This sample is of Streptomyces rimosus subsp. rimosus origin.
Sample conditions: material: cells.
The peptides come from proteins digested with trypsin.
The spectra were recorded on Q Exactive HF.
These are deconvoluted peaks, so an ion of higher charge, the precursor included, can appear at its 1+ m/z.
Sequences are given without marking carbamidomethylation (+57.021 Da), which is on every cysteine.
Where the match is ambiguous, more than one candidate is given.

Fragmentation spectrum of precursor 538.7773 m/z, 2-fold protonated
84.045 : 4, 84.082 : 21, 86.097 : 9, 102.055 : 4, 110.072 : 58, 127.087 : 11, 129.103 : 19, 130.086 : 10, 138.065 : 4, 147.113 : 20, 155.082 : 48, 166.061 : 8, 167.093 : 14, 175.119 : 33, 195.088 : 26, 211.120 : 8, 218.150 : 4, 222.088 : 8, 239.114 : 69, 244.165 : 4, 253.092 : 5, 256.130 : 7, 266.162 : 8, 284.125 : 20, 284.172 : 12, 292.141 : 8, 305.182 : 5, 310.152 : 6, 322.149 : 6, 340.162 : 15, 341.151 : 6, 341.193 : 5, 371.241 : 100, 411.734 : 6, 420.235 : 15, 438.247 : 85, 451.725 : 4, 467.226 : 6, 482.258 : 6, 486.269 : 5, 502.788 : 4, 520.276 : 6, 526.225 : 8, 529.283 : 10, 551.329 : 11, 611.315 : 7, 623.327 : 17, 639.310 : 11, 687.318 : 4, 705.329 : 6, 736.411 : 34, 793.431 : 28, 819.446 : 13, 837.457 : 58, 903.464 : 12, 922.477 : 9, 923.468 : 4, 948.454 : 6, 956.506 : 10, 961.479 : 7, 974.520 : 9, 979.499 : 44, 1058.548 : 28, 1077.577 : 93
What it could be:
* PGEGGQLPGHK - 99%
Mods: none
Error: -0.9 ppm
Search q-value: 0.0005
Taxon: Streptomyces rimosus
Neutral mass: 1075.540 Da
Order taken from the database: G5-Q6
Peak identities:
84.045 : 4 <imm. E-H2O>, 84.082 : 21 <imm. K-NH3>, 86.097 : 9 <imm. L/I>, 102.055 : 4 <imm. E>, 110.072 : 58 <imm. H>, 127.087 : 11 <a2>, 129.103 : 19 <y1-H2O>, 130.086 : 10 <y1-NH3>, 138.065 : 4 <n/a>, 147.113 : 20 <y1>, 155.082 : 48 <b2>, 166.061 : 8 <n/a>, 167.093 : 14 <n/a>, 175.119 : 33 <n/a>, 195.088 : 26 <n/a>, 211.120 : 8 <n/a>, 218.150 : 4 <n/a>, 222.088 : 8 <n/a>, 239.114 : 69 <n/a>, 244.165 : 4 <n/a>, 253.092 : 5 <n/a>, 256.130 : 7 <a3>, 266.162 : 8 <y2-H2O>, 284.125 : 20 <b3>, 284.172 : 12 <y2>, 292.141 : 8 <int(PGH)>, 305.182 : 5 <n/a>, 310.152 : 6 <n/a>, 322.149 : 6 <n/a>, 340.162 : 15 <n/a>, 341.151 : 6 <b4>, 341.193 : 5 <y3>, 371.241 : 100 <n/a>, 411.734 : 6 <n/a>, 420.235 : 15 <y4-H2O>, 438.247 : 85 <y4>, 451.725 : 4 <n/a>, 467.226 : 6 <n/a>, 482.258 : 6 <n/a>, 486.269 : 5 <n/a>, 502.788 : 4 <n/a>, 520.276 : 6 <n/a>, 526.225 : 8 <b6>, 529.283 : 10 <n/a>, 551.329 : 11 <y5>, 611.315 : 7 <a7>, 623.327 : 17 <n/a>, 639.310 : 11 <b7>, 687.318 : 4 <n/a>, 705.329 : 6 <n/a>, 736.411 : 34 <y7>, 793.431 : 28 <y8>, 819.446 : 13 <n/a>, 837.457 : 58 <n/a>, 903.464 : 12 <n/a>, 922.477 : 9 <y9>, 923.468 : 4 <n/a>, 948.454 : 6 <n/a>, 956.506 : 10 <n/a>, 961.479 : 7 <y10-H2O>, 974.520 : 9 <n/a>, 979.499 : 44 <y10>, 1058.548 : 28 <n/a>, 1077.577 : 93 <n/a>